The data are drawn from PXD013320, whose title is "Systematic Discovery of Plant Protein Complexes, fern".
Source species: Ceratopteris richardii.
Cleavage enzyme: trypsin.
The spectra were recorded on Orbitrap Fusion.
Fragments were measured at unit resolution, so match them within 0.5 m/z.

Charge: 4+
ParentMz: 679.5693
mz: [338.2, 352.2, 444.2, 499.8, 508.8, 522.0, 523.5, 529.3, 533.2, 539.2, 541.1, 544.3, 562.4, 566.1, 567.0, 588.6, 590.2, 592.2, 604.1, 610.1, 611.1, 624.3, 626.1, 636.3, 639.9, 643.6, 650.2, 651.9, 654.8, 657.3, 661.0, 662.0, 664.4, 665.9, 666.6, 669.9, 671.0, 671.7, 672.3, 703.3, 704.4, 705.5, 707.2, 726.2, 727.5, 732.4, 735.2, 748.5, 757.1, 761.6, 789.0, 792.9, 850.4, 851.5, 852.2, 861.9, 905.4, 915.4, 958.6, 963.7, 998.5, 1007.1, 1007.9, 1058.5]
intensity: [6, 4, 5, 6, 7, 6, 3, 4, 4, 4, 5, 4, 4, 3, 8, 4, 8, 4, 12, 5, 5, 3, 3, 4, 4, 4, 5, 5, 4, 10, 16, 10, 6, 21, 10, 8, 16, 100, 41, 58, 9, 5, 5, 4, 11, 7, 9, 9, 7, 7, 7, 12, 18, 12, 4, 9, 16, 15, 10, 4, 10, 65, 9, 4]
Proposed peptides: {"AHGPAVGLPSEDDMGNSEVGHNALGAGR": 0.99}
Modifications: none | Explained intensity: 49% | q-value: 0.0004 | Source protein: phosphoglycerate mutase (2,3-diphosphoglycerate-independent) (KP509_03G047400, A0A8T2V3S1) | Position in protein: 66-93 | Species: Ceratopteris richardii | Observed mass: 2714.248 Da
Fragment annotation: y20+++ = 671.7; y20++ = 1007.1; b8 = 703.3; y17++ = 850.4; y14-H2O++ = 661.0; y18++ = 915.4; y16++ = 792.9; y19++ = 958.6; b8 13C = 704.4; b23+++ = 748.5; y15++ = 735.2; y14++ = 669.9; b7 = 590.2; y6 = 544.3; b6 = 533.2